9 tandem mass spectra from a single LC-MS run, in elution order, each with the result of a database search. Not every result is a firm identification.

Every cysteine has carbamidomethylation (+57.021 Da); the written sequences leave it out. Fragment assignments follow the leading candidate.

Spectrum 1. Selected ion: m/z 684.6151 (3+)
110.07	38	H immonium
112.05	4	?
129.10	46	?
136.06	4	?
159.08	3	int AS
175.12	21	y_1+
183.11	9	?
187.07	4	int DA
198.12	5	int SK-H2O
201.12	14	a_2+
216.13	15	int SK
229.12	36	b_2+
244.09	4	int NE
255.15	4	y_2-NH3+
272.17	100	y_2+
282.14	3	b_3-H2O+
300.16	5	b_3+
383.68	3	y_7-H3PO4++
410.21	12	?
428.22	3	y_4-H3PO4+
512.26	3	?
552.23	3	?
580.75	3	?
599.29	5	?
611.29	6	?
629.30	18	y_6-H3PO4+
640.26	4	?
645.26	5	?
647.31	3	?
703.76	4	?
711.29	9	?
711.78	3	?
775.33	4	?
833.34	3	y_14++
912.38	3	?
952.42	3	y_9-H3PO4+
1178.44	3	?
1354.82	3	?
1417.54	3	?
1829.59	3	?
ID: IDASKNEEDEGHSNSS(+79.97)PR
ID confidence: fairly confident
Other candidates: IDASKNEEDEGHSNS(+79.97)SPR - doubtful
Too few site-determining ions to place the modification firmly.

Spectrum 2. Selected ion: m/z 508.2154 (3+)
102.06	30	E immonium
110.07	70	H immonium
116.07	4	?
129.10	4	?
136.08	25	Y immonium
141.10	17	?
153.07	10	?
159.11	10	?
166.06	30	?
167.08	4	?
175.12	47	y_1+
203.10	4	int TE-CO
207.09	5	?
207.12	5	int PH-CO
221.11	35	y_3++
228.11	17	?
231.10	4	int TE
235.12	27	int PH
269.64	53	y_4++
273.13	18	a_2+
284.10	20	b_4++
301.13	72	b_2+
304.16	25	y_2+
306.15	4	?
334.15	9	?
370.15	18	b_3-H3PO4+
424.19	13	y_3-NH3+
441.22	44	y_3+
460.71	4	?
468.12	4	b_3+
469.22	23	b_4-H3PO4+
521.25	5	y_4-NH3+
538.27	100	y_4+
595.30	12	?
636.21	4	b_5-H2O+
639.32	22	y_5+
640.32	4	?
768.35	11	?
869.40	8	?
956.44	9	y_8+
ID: YHS(+79.97)VSTETPHER
ID confidence: fairly confident
Other candidates: YHSVS(+79.97)TETPHER - doubtful
Too few site-determining ions to place the modification firmly.

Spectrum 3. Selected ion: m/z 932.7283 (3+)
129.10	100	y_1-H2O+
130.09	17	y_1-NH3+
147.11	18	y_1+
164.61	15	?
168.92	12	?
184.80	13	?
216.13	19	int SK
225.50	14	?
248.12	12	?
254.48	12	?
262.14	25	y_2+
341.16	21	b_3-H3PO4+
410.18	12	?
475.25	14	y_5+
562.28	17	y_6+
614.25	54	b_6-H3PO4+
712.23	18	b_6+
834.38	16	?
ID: RDS(+79.97)SEGPPGSEGDGGGQSKPSNASGGVDK
ID confidence: tentative
Other candidates: RDSS(+79.97)EGPPGSEGDGGGQSKPSNASGGVDK - doubtful
Too few site-determining ions to place the modification firmly.

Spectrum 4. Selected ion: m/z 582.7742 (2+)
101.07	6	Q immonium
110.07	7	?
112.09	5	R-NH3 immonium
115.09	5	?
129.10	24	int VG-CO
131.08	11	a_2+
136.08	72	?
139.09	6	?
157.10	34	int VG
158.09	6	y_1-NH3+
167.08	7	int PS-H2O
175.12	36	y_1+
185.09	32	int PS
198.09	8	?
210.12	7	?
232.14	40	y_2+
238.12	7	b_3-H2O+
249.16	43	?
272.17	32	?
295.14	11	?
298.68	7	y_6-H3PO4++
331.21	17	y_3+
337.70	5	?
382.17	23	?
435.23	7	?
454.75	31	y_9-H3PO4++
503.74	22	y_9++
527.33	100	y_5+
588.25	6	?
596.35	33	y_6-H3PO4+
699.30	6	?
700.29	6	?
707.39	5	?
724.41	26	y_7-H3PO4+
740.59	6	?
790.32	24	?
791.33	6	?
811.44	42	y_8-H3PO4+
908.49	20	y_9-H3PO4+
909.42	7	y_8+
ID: GTPSQS(+79.97)PVVGR
ID confidence: confident

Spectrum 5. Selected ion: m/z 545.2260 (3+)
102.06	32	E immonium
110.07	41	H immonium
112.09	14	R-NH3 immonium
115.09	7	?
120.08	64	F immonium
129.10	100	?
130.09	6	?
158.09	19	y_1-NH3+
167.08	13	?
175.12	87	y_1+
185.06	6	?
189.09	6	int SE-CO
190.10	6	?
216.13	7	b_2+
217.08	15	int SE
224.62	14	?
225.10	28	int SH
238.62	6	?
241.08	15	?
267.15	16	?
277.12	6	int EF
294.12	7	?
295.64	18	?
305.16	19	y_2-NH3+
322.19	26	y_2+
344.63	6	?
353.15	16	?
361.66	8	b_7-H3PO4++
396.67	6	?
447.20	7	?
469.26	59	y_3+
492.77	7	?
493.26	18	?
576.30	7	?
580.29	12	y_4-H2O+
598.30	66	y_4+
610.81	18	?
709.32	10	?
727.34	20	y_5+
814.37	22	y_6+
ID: KSHS(+79.97)ANDSEEFFR
ID confidence: fairly confident
Other candidates: KS(+79.97)HSANDSEEFFR - doubtful
Too few site-determining ions to place the modification firmly.

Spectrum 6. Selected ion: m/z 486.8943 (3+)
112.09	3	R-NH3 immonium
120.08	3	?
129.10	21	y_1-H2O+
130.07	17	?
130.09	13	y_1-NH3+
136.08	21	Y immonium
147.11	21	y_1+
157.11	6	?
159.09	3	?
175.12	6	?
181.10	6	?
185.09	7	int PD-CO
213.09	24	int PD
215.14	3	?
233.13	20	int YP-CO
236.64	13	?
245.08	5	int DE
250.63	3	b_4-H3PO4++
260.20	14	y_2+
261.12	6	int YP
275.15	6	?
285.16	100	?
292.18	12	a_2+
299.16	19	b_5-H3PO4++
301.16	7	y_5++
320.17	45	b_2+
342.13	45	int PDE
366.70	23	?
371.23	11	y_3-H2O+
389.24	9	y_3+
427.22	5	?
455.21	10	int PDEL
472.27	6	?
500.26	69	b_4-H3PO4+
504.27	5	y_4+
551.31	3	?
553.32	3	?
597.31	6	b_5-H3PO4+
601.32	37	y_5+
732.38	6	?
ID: RYPT(+79.97)PYPDELK
ID confidence: confident

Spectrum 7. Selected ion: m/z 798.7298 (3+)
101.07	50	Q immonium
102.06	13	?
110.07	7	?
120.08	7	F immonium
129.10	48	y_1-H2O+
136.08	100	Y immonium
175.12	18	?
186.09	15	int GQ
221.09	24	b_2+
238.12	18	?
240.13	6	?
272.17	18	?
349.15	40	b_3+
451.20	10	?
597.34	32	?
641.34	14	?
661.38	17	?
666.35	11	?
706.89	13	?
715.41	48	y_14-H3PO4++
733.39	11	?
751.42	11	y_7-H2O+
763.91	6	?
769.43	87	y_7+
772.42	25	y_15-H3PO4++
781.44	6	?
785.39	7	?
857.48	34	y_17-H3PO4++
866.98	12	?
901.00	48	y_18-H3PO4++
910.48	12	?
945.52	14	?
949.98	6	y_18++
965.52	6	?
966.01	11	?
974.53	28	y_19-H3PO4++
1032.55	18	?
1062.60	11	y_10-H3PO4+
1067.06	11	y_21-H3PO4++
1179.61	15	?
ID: YGQFSGLNPGGRPIT(+79.97)PPRNSAK
ID confidence: fairly confident

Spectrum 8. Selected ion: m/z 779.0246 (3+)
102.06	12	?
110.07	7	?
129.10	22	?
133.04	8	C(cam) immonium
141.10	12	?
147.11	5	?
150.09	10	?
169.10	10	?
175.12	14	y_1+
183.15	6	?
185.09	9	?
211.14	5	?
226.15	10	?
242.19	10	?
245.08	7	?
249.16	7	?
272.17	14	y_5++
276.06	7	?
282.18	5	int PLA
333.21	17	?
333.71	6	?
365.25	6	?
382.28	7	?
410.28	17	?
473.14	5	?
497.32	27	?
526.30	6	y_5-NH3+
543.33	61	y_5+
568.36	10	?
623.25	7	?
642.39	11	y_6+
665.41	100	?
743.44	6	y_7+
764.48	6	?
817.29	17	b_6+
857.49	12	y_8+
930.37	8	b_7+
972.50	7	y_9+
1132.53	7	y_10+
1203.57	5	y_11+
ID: TRSY(+79.97)DNLTTACDNTVPLASR
ID confidence: tentative
Other candidates: TRS(+79.97)YDNLTTACDNTVPLASR - doubtful; T(+79.97)RSYDNLTTACDNTVPLASR - doubtful
Too few site-determining ions to place the modification firmly.

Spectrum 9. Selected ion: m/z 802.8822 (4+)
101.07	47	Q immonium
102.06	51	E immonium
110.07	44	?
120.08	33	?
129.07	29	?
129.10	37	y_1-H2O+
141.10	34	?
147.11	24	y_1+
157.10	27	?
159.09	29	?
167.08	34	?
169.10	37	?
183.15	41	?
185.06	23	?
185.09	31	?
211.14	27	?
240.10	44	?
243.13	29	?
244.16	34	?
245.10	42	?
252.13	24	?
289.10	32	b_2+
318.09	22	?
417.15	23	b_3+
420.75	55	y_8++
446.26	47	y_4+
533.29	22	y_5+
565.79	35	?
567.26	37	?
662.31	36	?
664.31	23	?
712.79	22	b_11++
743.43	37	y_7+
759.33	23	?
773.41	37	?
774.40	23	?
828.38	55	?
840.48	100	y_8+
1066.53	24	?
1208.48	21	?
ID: CQQPRT(+79.97)PS(+79.97)PLVLEGTIEQSSPPLSPTTK
ID confidence: leaning
Other candidates: CQQPRTPS(+79.97)PLVLEGTIEQSS(+79.97)PPLSPTTK - doubtful
Too few site-determining ions to place the modification firmly.

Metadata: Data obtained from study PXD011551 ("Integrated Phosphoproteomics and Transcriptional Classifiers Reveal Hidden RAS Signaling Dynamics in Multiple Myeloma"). The analysed material came from Homo sapiens. Conditions of this sample: health: multiple myeloma; strain: MM.1S; extract: phosphopeptide enrichment (Fe3+-IMAC). Protein cleavage by trypsin. Fragment spectra were generated by HCD and measured on Q Exactive Plus.